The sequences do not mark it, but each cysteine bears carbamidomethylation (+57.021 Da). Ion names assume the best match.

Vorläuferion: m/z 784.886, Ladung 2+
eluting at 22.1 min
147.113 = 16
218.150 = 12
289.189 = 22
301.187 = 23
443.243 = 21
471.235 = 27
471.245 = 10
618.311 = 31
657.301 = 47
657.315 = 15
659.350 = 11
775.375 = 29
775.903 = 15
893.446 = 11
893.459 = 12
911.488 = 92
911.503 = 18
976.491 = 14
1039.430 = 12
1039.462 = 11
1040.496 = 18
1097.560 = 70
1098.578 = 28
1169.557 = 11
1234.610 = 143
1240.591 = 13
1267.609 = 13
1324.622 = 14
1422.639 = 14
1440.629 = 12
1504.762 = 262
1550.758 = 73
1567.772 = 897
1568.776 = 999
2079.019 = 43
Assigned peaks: y(1) +K 147.113 | y(2) +A 218.150 | y(3) +A 289.189 | y(8) 893.459 | y(9) +M(+15.99) 1040.496 | y(10) +E 1169.557 | y(11) +A 1240.591 | b(9) 1039.430 | b(13) 1422.639 | a(3) 301.187
Matches:
* KAEAEM(+15.99)AYELQAAK, 90%
PTMs: oxidation on M6
Theoretical neutral mass: 1567.7552 Da
Backbone bonds with an ion: 8 of 13
Protein match: Flotillin-1 (Flo1, O61491)
Protein positions: 234-247
Taxon: Drosophila melanogaster
Order not fixed by the main ion series: K1-E3, A7-E9, L10-Q11

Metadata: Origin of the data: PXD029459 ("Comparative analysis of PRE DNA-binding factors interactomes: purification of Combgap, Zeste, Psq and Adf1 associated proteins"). Sample source (organism): Drosophila melanogaster. The sample: strain: S2 cells; material: nuclear extract; extract: immunoprecipitation eluate. The enzyme used for digestion was trypsin. The spectra were recorded on Orbitrap Fusion Lumos.